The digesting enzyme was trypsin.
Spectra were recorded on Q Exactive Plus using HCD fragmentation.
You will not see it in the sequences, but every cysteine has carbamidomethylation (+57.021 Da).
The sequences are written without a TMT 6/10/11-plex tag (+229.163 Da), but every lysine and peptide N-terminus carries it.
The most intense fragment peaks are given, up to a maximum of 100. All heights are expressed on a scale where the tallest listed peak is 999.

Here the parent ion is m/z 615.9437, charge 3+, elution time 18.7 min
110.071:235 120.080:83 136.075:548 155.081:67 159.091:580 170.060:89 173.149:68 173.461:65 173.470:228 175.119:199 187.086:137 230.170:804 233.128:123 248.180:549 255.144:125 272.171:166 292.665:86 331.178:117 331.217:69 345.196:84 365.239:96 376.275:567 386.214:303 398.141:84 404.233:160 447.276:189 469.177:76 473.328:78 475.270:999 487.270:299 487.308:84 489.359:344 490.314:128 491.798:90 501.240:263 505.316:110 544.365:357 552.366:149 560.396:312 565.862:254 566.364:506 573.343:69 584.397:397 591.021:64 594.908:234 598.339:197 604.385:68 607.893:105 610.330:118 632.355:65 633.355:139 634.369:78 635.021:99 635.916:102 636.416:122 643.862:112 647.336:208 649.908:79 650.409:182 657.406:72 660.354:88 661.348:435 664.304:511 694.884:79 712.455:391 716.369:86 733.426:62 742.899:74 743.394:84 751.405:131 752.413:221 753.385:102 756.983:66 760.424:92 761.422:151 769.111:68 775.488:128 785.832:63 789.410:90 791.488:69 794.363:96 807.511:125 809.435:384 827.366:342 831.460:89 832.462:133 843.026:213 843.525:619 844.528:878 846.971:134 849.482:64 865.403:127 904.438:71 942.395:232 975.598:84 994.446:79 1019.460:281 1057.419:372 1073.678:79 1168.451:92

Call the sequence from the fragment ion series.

The precursor appears at m/z 615.9437 with charge 3+; its neutral mass is 1844.809 Da.

The y ions, taken from the C-terminus, build up from water plus a proton (19.018):
y1 175.119: +156.101 = R
y2 272.171: +97.052 = P
y3 386.214: +114.043 = N
y4 501.240: +115.026 = D
y5 664.304: +163.064 = Y
y6 827.366: +163.062 = Y
y7 942.395: +115.029 = D
y8 1057.419: +115.024 = D
Subtracting the last y ion from MH+: 788.40 = an unassigned stretch

b ions in order from the N-terminus, measured from a proton (1.007):
b2 404.233: +403.226 = perhaps S + S, after taking off the terminal +229.16
b3 475.270: +71.037 = A
b4 661.348: +186.078 = W
b5 789.410: +128.062 = Q
b6 904.438: +115.028 = D
b7 1019.460: +115.022 = D

Putting the steps together: {403.226}AWQDDYYDNPR. This is not a full sequence.

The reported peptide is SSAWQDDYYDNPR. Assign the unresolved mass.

403.226: [TMT6plex]-SS, 403.227 by calculation
The peptide's calculated mass is 1844.817 Da.

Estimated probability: 0.99
Peak identities: imm Y 136.075; imm W 159.091; y1 175.119; intact tag 230.170; y2-NH3 255.144; y2 272.171; y3 386.214; b2 404.233; a3 447.276; b3 475.270; y4 501.240; a4 633.355; b4 661.348; y5 664.304; b5 789.410; y6 827.366; b6 904.438; y7 942.395; b7 1019.460; y8 1057.419; y9-NH3 1168.451